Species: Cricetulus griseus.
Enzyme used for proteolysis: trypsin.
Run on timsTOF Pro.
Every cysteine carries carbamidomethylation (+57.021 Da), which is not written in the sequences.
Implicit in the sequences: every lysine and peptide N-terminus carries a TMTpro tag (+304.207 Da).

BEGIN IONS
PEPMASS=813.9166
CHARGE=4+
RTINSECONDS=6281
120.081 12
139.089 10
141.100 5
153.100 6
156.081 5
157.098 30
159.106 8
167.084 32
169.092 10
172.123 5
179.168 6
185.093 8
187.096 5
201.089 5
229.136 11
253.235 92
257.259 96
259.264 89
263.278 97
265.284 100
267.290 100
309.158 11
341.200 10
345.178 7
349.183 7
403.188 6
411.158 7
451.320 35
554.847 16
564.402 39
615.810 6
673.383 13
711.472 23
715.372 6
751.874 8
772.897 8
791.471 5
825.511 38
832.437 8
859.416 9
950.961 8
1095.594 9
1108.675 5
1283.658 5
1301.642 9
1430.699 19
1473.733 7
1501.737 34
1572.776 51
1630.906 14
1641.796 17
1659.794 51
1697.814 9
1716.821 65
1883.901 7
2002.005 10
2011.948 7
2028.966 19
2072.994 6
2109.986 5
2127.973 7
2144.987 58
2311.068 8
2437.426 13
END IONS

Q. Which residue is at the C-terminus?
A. K, lysine.

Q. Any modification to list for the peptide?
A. No.

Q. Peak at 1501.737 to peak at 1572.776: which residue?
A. Spacing 71.039 -> alanine (A), residue mass 71.037.

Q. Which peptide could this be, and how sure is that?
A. AGDARPCPTAEAASGPSEDPSVNFLK
Probability correct: 99%
Could also be: none close

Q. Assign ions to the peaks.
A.
mz,ion
1716.821,b15
2144.987,b19
1572.776,b13
1659.794,b14
564.402,y2
825.511,y4
451.320,y1
1501.737,b12
711.472,y3
1430.699,b11
1641.796,b14-H2O
554.847,y7++
120.081,imm(F)
1301.642,b10
2311.068,b21-H2O
950.961,b17++
832.437,y13-NH3++
2011.948,b18-H2O
2127.973,b19-NH3
1473.733,a12
1883.901,b17-NH3
615.810,b9++
1108.675,y7
1283.658,b10-H2O

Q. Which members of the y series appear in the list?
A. y1, y2, y3, y4 and y7.